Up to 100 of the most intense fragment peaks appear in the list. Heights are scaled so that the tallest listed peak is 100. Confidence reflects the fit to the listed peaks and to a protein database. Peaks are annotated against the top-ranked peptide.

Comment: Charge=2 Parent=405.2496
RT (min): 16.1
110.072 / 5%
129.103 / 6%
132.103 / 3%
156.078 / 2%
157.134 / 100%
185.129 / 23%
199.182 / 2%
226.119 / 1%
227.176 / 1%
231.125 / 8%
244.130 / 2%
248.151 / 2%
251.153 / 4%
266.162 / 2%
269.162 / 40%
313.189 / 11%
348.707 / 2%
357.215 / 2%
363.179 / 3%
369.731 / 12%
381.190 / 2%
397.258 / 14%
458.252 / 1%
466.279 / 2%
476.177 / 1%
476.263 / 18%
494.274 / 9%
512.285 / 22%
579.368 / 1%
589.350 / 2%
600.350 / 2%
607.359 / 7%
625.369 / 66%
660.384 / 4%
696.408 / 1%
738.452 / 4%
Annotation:
132.103 y1 +L
269.162 y2 +H
397.258 y3 +K
512.285 y4 +D
625.369 y5 +L
313.189 y5++
738.452 y6 +I
369.731 y6++
185.129 b2 +AI
251.153 y2-H2O
494.274 y4-H2O
607.359 y5-H2O
660.384 b6-H2O
157.134 a2
199.182 internal-IL-CO
227.176 internal-IL
244.130 internal-DK
266.162 internal-KH
357.215 internal-LDK
381.190 internal-DKH
110.072 H immonium
Best match: AILDKHL
Posterior probability: 99%
PTMs: none | Calculated mass: 808.4807 Da | Mass error: +4.9 ppm | Protein: Thioredoxin (SAMN02745219_02295, A0A1M6IDZ2) | Location: 122-128 | Precursor neutral mass: 808.485 Da

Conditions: The sample comes from Desulfofundulus sp. TPOSR. Experimental condition: strain: TPOSR (DSM 110707); genome: GCF_011393055.1; material: cells; treatment: lactate (20 mM) as electron donor; time: mid-exponential phase. Enzymatic digestion was performed using trypsin. Instrument: Orbitrap Exploris 480 (fragmentation by HCD).